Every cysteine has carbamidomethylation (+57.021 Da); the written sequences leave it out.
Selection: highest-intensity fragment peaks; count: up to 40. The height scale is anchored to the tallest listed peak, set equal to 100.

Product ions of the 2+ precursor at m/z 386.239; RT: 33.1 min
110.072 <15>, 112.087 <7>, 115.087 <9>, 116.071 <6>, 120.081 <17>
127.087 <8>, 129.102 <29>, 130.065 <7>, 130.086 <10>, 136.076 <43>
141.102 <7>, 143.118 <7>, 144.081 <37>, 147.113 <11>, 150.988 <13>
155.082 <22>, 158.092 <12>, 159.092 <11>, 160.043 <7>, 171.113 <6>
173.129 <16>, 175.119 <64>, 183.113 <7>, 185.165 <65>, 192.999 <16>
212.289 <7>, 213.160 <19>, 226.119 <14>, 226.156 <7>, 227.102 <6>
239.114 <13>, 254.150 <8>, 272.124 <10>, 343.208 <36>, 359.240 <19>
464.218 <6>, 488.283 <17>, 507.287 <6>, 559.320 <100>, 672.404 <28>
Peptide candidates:
* VLAEALR, 0.50
* VIAEAIR, 0.50
The I/L forms fit the peaks equally well.
Labelled peaks (top candidate):
  112.087 imm R-NH3
  158.092 y1-NH3
  175.119 y1
  185.165 a2
  213.160 b2
  272.124 int AEA
  359.240 y3
  488.283 y4
  559.320 y5
  672.404 y6

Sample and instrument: The protein sample was treated with trypsin for digestion.